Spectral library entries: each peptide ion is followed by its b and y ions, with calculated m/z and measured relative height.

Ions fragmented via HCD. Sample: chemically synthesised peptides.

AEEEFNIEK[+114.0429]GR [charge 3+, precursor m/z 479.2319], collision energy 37
175.119 : 17 (y1)
201.087 : 41 (b2)
232.140 : 32 (y2)
330.130 : 9 (b3)
358.706 : 3 (y5(2+))
459.172 : 7 (b4)
474.278 : 64 (y3)
603.321 : 100 (y4)
606.241 : 2 (b5)
716.405 : 38 (y5)
830.448 : 27 (y6)
977.516 : 14 (y7)
1106.559 : 2 (y8)

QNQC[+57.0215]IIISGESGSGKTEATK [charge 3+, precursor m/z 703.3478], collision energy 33
147.113 : 25 (y1)
243.109 : 24 (b2)
248.160 : 16 (y2)
319.198 : 18 (y3)
371.167 : 28 (b3)
411.222 : 7 (y8(2+))
439.733 : 10 (y9(2+))
448.240 : 7 (y4)
483.249 : 31 (y10(2+))
531.198 : 9 (b4)
547.770 : 9 (y11(2+))
549.288 : 18 (y5)
576.281 : 31 (y12(2+))
619.797 : 100 (y13(2+))
644.282 : 17 (b5)
676.339 : 60 (y14(2+))
732.881 : 60 (y15(2+))
734.404 : 17 (y7)
757.366 : 15 (b6)
789.423 : 23 (y16(2+))
821.436 : 16 (y8)
869.438 : 14 (y17(2+))
870.450 : 9 (b7)
878.458 : 43 (y9)
965.490 : 51 (y10)
990.489 : 3 (y19(2+))
1094.532 : 12 (y11)
1151.554 : 30 (y12)
1238.586 : 77 (y13)
1351.670 : 22 (y14)
1464.754 : 8 (y15)

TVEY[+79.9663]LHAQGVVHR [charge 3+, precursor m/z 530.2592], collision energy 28
175.119 : 6 (y1)
201.123 : 15 (b2)
312.178 : 4 (y2)
411.246 : 5 (y3)
452.249 : 10 (y8(2+))
508.791 : 8 (y9(2+))
567.336 : 8 (y5)
630.306 : 18 (y10(2+))
694.827 : 100 (y11(2+))
744.361 : 13 (y12(2+))
766.432 : 12 (y7)
903.491 : 5 (y8)

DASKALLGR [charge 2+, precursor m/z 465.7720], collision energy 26
175.119 : 5 (y1)
187.071 : 17 (b2)
232.140 : 10 (y2)
274.103 : 6 (b3)
329.224 : 20 (y6(2+))
345.224 : 16 (y3)
372.740 : 47 (y7(2+))
402.198 : 5 (b4)
408.259 : 36 (y8(2+))
458.309 : 36 (y4)
473.235 : 10 (b5)
529.346 : 100 (y5)
586.320 : 5 (b6)
657.441 : 21 (y6)
699.404 : 2 (b7)
744.473 : 24 (y7)
756.425 : 1 (b8)

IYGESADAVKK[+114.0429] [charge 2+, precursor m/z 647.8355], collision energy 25
261.156 : 7 (y1)
277.155 : 32 (b2)
334.176 : 9 (b3)
389.251 : 19 (y2)
463.219 : 11 (b4)
488.319 : 7 (y3)
509.762 : 9 (y9(2+))
559.356 : 8 (y4)
591.293 : 35 (y10(2+))
621.288 : 3 (b6)
674.383 : 19 (y5)
736.315 : 4 (b7)
745.420 : 17 (y6)
807.352 : 2 (b8)
832.452 : 39 (y7)
906.420 : 5 (b9)
961.495 : 10 (y8)
1018.516 : 100 (y9)
1034.515 : 2 (b10)
1181.580 : 16 (y10)

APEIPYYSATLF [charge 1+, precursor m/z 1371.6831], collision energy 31
169.097 : 19 (b2)
298.140 : 100 (b3)
411.224 : 50 (b4)
508.277 : 13 (b5)
671.340 : 22 (b6)
834.403 : 22 (b7)
921.435 : 11 (b8)
961.467 : 43 (y8)
1093.520 : 9 (b10)

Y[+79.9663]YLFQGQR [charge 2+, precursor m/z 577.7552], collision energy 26
175.119 : 9 (y1)
303.178 : 4 (y2)
360.199 : 38 (y3)
374.709 : 4 (y6(2+))
407.100 : 67 (b2)
456.240 : 3 (y7(2+))
488.258 : 48 (y4)
520.184 : 28 (b3)
635.326 : 100 (y5)
667.253 : 6 (b4)
748.410 : 68 (y6)
795.311 : 3 (b5)
911.473 : 3 (y7)

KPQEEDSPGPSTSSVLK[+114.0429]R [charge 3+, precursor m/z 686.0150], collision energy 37
175.119 : 37 (y1)
226.155 : 14 (b2)
354.214 : 5 (b3)
417.257 : 20 (y2)
483.256 : 6 (b4)
530.341 : 49 (y3)
533.246 : 4 (b10(2+))
544.807 : 8 (y9(2+))
576.762 : 4 (b11(2+))
612.299 : 9 (b5)
621.844 : 6 (y11(2+))
629.409 : 36 (y4)
716.441 : 75 (y5)
727.326 : 31 (b6)
803.473 : 100 (y6)
814.358 : 91 (b7)
904.521 : 71 (y7)
911.411 : 4 (b8)
968.432 : 89 (b9)
991.553 : 73 (y8)
1088.606 : 22 (y9)
1145.627 : 30 (y10)
1152.517 : 4 (b11)
1242.680 : 4 (y11)
1253.564 : 3 (b12)

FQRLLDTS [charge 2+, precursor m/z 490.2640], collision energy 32
106.050 : 23 (y1)
207.098 : 25 (y2)
273.163 : 3 (b4(2+))
276.134 : 6 (b2)
322.124 : 1 (y3)
329.705 : 3 (b5(2+))
387.219 : 12 (b6(2+))
432.235 : 21 (b3)
437.743 : 3 (b7(2+))
545.319 : 20 (b4)
658.404 : 35 (b5)
704.394 : 21 (y6)
773.430 : 100 (b6)
832.452 : 12 (y7)
874.478 : 11 (b7)